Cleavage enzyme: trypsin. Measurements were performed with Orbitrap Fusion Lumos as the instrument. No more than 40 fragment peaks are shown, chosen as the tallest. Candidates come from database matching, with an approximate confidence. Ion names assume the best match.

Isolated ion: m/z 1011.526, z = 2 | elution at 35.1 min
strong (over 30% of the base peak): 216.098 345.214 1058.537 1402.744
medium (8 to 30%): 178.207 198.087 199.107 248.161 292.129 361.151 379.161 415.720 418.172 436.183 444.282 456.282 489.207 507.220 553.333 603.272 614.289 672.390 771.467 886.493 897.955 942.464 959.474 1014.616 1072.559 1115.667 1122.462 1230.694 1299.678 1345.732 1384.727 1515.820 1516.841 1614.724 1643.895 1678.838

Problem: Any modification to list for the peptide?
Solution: Yes. On the peptide: deamidation on N9.

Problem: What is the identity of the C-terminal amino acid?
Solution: Lysine, symbol K.

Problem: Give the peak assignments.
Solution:
248.161 y2 +TK
345.214 y3 +P
444.282 y4 +V
1014.616 y9
1115.667 y10 +T
1230.694 y11 +N[+0.9840]
1345.732 y12 +D
1402.744 y13 +G
1515.820 y14 +L
1643.895 y16 +GA
216.098 b2 +NT
379.161 b3 +Y
436.183 b4 +G
507.220 b5 +A
1384.727 y13-18
198.087 b2-18
361.151 b3-18
418.172 b4-18
489.207 b5-18
603.272 b6-17
199.107 PT internal
292.129 YGA internal
456.282 DKIV internal

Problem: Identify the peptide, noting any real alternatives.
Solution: NTYGALGDN[+0.9840]TTIDKIVPTK (0.99)

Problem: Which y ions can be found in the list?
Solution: y2, y3, y4, y9, y10, y11, y12, y13, y14 and y16.

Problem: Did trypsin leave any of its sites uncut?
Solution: n = 1; after K14.

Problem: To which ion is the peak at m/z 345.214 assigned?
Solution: Peak m/z 345.214 -> y3: the last 3 residues (PTK), charge 1+.

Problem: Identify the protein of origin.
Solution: Regulator of chromosome condensation, RCC1 (Fjoh_1189, A5FKP6), residues 247 to 265.